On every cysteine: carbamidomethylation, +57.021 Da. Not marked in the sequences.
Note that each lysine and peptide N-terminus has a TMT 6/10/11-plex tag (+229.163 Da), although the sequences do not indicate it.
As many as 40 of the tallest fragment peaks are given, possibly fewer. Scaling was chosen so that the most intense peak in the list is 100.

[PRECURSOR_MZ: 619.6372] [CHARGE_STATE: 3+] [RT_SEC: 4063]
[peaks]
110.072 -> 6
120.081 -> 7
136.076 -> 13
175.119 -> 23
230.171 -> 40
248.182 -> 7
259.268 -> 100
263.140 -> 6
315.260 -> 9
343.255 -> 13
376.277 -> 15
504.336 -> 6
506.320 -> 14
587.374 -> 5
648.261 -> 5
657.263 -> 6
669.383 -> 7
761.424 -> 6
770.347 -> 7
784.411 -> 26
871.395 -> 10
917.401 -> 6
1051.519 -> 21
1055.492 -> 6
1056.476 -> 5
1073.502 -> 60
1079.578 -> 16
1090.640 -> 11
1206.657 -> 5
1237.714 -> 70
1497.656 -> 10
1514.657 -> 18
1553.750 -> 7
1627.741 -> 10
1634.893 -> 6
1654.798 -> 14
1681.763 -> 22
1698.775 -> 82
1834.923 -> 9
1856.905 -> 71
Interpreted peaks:
175.119 y1 +R
1051.519 y10
1514.657 y13 +YYD[Cation:Na]
343.255 b1 +I
506.320 b2 +Y
669.383 b3 +Y
1553.750 b12
315.260 a1
1856.905 precursor
120.081 imm F
136.076 imm Y
230.171 cleaved tag
First choice: IYYDGSAALFSNER + a sodium ion in place of a proton (+21.982 Da) (site open) (40%)

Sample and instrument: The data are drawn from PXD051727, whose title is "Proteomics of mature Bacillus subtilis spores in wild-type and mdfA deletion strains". The sample was taken from Bacillus subtilis PY79. The sample: strain: PY79; material: mature spores; extract: high pH reversed-phase peptide fraction; fraction: 4. Protease for the digest: trypsin. Instrument used: Orbitrap Fusion.